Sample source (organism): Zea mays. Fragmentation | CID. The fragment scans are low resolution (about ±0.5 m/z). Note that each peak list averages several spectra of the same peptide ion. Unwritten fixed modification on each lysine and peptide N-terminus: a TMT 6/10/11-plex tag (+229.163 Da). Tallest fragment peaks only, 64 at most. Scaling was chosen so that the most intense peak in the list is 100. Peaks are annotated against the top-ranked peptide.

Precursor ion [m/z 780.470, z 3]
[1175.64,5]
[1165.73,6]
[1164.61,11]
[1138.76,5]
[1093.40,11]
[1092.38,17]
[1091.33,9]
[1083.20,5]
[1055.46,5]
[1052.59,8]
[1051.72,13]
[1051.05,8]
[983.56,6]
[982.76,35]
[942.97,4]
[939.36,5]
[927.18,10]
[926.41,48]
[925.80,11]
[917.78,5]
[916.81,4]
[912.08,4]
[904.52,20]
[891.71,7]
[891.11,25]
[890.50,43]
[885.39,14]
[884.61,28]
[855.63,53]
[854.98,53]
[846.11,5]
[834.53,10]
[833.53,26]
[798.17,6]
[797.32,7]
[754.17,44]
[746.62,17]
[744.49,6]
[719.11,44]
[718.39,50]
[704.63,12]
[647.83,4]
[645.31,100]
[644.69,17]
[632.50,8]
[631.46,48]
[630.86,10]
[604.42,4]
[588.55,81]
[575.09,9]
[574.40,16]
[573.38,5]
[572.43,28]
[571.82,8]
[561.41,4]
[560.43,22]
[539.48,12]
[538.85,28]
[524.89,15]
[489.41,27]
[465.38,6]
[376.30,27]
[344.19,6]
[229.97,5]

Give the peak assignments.
376.30 is y1, 489.41 is y2, 560.43 is y3, 631.46 is y4, 746.62 is y5, 833.53 is y6, 904.52 is y7, 1051.72 is y8, 1164.61 is y9, 884.61 is y12++, 344.19 is b1, 572.43 is b3, 465.38 is b4++, 538.85 is b5++, 1175.64 is b6, 588.55 is b6++, 645.31 is b7++, 718.39 is b8++, 754.17 is b9++, 854.98 is b11++, 890.50 is b12++, 926.41 is b13++, 982.76 is b14++, 846.11 is b11-H2O++, 561.41 is y3 isotope, 573.38 is b3 isotope, 834.53 is y6 isotope, 1052.59 is y8 isotope, 1165.73 is y9 isotope

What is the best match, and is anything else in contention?
#1 NIDKFVLFASDAALK [0.99]

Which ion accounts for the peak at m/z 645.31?
The peak at m/z 645.31 comes from b7++, that is, the first 7 residues (NIDKFVL), charge 2+.

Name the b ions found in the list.
b1, b3, b4, b5, b6, b7, b8, b9, b11, b12, b13 and b14.

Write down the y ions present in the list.
y1, y2, y3, y4, y5, y6, y7, y8, y9 and y12.